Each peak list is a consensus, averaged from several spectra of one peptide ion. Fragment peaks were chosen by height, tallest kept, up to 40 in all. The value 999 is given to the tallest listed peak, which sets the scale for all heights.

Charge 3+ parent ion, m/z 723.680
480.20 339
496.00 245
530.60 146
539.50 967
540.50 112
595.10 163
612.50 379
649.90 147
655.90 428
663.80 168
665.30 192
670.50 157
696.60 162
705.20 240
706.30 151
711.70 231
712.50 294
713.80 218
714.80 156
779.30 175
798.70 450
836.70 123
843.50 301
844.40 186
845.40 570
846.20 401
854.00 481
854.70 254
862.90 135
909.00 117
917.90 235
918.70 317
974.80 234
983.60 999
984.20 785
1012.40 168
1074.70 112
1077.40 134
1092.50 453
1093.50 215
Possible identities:
* GFLQQSSSKEPHFTDFEGK [almost certain]
Molecular formula: C97H141N25O32
Calculated mass: 2168.0174 Da
Intensity explained: 50%
Source protein: Sodium-coupled neutral amino acid transporter 3 (Slc38a3, Q9JHZ9)
Protein's organism: Rattus norvegicus
Stretches of unproven order: G1-Q5, S8-E10, P11-H12, F13-D15
Interpreted peaks:
b17++: 983.60
y9++: 539.50
b15++: 845.40
b10+: 1092.50
y14++: 798.70
y17+++ or b17+++: 655.90
y4+: 480.20
b16++: 918.70
y7+: 843.50
y12++: 711.70
b10+ M+1: 1093.50
y7+ M+1: 844.40
b18++: 1012.40
b12++: 663.80
y9+: 1077.40

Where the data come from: Source organism: Rattus norvegicus. Fragmentation was done with CID. Fragment masses are of low resolution, good to about 0.5 m/z.